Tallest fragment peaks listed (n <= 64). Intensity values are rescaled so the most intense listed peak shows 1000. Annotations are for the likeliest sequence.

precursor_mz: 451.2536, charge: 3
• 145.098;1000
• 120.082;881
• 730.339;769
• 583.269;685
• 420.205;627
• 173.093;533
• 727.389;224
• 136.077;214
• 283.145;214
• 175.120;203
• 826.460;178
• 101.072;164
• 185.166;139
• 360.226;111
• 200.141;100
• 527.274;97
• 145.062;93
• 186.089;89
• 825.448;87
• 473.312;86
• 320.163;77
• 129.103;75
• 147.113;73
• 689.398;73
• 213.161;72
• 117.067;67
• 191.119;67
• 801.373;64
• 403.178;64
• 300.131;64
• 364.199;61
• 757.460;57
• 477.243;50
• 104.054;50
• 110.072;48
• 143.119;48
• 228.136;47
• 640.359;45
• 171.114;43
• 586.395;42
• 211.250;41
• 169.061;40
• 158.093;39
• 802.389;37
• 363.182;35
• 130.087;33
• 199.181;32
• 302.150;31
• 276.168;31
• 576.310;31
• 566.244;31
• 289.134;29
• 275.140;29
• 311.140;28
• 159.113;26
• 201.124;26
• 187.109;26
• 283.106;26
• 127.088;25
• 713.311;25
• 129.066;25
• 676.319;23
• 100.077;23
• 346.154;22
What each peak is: 175.120 is y1 +R, 276.168 is y2 +T, 527.274 is y4 +NH, 640.359 is y5 +L, 727.389 is y6 +S, 364.199 is y6++, 826.460 is y7 +V, 171.114 is b2 +LG, 158.093 is y1-NH3, 143.119 is a2, 101.072 is imm(Q), 110.072 is imm(H)
Peptide call: LGQNIVSLNHTR
Est. probability: 90%
Modified residues: none; Elemental formula: C57H98N20O18; Calculated mass: 1350.7368 Da; Precursor error: +1.6 ppm; Share of listed intensity explained: 14%; Bonds covered: 7 of 11; Protein: Regulatory protein RapG (rapG, O32294); Position in protein: 141-152; Measured neutral mass: 1350.739 Da

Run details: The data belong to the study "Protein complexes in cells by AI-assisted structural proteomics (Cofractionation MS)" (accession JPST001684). The sample is from Bacillus subtilis subsp. subtilis str. 168. Experimental condition: strain: 168. The digesting enzyme was trypsin. The instrument used was Q Exactive.